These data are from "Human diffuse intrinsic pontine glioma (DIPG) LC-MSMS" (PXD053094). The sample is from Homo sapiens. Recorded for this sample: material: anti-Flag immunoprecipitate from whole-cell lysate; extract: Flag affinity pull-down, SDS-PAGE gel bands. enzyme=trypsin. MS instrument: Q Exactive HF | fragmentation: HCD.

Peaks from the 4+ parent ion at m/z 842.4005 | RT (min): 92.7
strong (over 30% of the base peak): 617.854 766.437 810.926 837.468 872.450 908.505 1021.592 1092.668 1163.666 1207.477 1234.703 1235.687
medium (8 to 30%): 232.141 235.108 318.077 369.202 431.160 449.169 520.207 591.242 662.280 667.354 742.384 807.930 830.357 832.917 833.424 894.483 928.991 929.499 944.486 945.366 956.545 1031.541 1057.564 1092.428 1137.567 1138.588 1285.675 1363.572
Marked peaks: 830.357 (y6), 1207.477 (y9), 1363.572 (y11), 807.930 (b15 2+), 872.450 (b16 2+), 928.991 (b17 2+), 929.499 (b17 2+ iso1)
Suggested sequence: KKLPGYTDAALQEAQEIFGVDFDYDEFEK (90%)
PTMs: none | Chemical formula: C154H224N34O51 | Error: -7.4 ppm | Backbone bonds with an ion: 6 of 28 | Measured neutral mass: 3365.573 Da | Stretches of unproven order: K1-Q15, G19-V20, D21-D23, Y24-K29